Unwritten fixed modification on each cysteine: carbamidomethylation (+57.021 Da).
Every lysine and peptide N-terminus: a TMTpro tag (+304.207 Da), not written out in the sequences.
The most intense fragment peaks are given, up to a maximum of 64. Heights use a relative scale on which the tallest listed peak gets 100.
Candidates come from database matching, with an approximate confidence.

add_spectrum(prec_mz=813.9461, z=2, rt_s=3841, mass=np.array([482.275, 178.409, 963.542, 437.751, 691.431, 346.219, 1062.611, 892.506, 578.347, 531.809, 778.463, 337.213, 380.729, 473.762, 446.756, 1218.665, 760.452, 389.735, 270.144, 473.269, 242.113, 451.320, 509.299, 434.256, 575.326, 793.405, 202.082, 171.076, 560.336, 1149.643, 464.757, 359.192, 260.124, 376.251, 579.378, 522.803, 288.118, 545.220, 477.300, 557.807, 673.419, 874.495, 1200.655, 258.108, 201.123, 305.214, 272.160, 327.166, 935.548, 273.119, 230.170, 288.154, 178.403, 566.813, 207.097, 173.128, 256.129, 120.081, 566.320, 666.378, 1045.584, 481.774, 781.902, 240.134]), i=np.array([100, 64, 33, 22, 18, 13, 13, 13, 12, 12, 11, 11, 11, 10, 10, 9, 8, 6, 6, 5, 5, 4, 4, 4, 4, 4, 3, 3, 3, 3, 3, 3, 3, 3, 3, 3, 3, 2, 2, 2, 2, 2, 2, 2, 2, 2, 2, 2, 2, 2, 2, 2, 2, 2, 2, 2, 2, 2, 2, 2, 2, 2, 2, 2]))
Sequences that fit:
1. ATTLSNAVSSLAST: very high, 99%
Mods: only the fixed ones | Chemical formula: C62[13C]7H120N16[15N]2O26 | Calculated monoisotopic mass: 1625.8797 Da | Error: -1.2 ppm | Share of listed intensity explained: 32% | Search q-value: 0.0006 | Precursor neutral mass: 1625.878 Da | Order not fixed by the main ion series: S10-A12, S13-T14
What each peak is: y2+ = 207.097; b1+ = 376.251; b2+ = 477.300; b3+ = 578.347; b4+ = 691.431; b5+ = 778.463; b6+ = 892.506; b7+ = 963.542; b8+ = 1062.611; b9+ = 1149.643; y3-H2O+ = 260.124; b3-H2O+ = 560.336; b4-H2O+ = 673.419; b5-H2O+ = 760.452; b6-H2O+ = 874.495; b8-NH3+ = 1045.584; b10-H2O+ = 1218.665; a7+ = 935.548; int(SSL-H2O) = 270.144; int(SLA) = 272.160; int(SNA) = 273.119; int(SSL) = 288.154; int(SSLA) = 359.192; whole tag = 305.214

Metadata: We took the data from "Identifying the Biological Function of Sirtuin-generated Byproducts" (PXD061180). This one is from Homo sapiens. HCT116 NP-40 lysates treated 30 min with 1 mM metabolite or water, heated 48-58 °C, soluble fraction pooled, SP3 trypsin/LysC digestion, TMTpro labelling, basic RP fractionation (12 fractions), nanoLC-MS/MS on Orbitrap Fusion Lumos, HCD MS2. The sample: strain: HCT116; material: cell lysate; extract: soluble fraction after 48-58 °C heat gradient; multiplexed treatments: water control, O-acetyl-ADP-ribose, ADP-ribose, nicotinamide, NAD, AMP (1 mM each). The protease used was trypsin. Precursors were fragmented using HCD; instrument: Orbitrap Fusion Lumos.